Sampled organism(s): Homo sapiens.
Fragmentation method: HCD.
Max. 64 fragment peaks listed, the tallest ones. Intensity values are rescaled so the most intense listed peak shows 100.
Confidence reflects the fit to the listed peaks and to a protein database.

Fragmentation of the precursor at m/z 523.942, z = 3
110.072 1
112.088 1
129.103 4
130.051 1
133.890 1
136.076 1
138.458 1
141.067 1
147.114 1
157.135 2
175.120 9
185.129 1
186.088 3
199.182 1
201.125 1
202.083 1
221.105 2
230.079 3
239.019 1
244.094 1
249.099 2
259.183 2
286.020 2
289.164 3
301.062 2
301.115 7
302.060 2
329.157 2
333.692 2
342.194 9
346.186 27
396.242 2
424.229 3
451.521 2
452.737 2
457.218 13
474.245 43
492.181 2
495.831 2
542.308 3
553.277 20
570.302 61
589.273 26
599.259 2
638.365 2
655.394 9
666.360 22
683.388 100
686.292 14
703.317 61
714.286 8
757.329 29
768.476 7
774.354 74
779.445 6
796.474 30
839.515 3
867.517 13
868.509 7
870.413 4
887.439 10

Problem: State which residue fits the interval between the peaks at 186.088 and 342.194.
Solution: The gap comes to 156.106. The residue that fits is arginine (R), residue mass 156.101.

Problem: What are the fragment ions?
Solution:
- 112.09: imm. R-NH3
- 157.14: internal LA-CO
- 175.12: y1
- 185.13: internal LA
- 186.09: b2
- 202.08: internal ND-CO
- 230.08: internal ND
- 244.09: internal DQ
- 289.16: y2
- 301.12: internal AND
- 329.16: y3-NH3
- 342.19: b3
- 346.19: y3
- 424.23: b4-NH3
- 457.22: y4-NH3
- 474.25: y4
- 542.31: a5
- 553.28: b5-NH3
- 570.30: b5
- 589.27: y5
- 655.39: a6
- 666.36: b6-NH3
- 683.39: b6
- 686.29: y6-NH3
- 703.32: y6
- 757.33: y7-NH3
- 768.48: a7
- 774.35: y7
- 779.45: b7-NH3
- 796.47: b7
- 839.52: a8
- 867.52: b8
- 870.41: y8-NH3
- 887.44: y8

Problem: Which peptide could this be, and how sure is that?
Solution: QGRVEILANDQGNR
Est. probability: 99%

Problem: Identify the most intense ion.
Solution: mz=683.388; ion=b6; description=the first 6 residues (QGRVEI), charge 1+

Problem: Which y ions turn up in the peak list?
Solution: y1, y2, y3, y4, y5, y6, y7 and y8.

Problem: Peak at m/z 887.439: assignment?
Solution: m/z 887.439 is labelled y8, which refers to the last 8 residues (LANDQGNR), charge 1+.